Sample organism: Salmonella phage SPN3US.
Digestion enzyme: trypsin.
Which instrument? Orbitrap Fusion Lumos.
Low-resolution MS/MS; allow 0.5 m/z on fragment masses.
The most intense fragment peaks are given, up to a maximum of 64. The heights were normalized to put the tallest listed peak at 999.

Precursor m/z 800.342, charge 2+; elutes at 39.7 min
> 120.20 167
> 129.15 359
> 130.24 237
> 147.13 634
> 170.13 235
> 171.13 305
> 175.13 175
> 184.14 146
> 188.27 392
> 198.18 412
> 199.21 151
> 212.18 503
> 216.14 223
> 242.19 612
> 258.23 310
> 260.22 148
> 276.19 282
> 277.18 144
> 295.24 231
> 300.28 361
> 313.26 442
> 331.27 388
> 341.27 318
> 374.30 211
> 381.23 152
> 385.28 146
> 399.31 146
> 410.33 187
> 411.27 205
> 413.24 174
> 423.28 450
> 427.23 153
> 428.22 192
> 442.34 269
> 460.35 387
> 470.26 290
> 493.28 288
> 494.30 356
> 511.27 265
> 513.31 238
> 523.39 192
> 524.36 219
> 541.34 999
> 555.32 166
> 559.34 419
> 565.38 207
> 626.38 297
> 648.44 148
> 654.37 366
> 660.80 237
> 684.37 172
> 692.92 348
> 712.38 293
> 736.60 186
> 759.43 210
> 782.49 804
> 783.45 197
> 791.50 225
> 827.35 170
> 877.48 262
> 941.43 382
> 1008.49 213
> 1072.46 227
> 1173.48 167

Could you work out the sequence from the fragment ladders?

The precursor has m/z 800.342 and charge 2+, which gives a neutral mass of 1598.669 Da.

y series, reading in from the C-terminus, initial value water plus a proton (19.018):
y1 147.13: +128.11 = K/Q
y2 276.19: +129.06 = E
y3 423.28: +147.09 = F
y4 494.30: +71.02 = A
y5 565.38: +71.08 = A
y6 712.38: +147.00 = tentatively F, or M(+15.99)
y7 827.35: +114.97 = D
y8 941.43: +114.08 = N
y9 1072.46: +131.03 = M
y10 1173.48: +101.02 = T
MH+ exceeds the last y ion by 426.20, corresponding to a stretch of undetermined residues

Here is the b series, read from the N-terminus and starting from a proton (1.007):
b2 216.14: +215.13 = possibly K/Q + S, or N + T
b3 313.26: +97.12 = P
b4 427.23: +113.97 = N

The steps fix <gap 215.13>PNTMND<gap 147.00>AAFE(K/Q), where a mass stands for residues that they leave open.

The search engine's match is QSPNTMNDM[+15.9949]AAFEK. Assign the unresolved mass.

Gap 215.13 -> QS (215.091)
Gap 147.00 -> M[+15.9949] (147.035)
Calculated mass 1598.670 Da; observed 1598.669 Da.

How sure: 99%
Ion assignments:
147.13 y1
276.19 y2
423.28 y3
494.30 y4
565.38 y5
712.38 y6
827.35 y7
941.43 y8
1072.46 y9
1173.48 y10
692.92 y12(2+)
736.60 y13(2+)
216.14 b2
313.26 b3
427.23 b4
129.15 y1-H2O
258.23 y2-H2O
198.18 b2-H2O
295.24 b3-H2O
410.33 b4-NH3
511.27 b5-NH3
188.27 a2
399.31 a4
791.50 prec-H2O(2+)
120.20 F immonium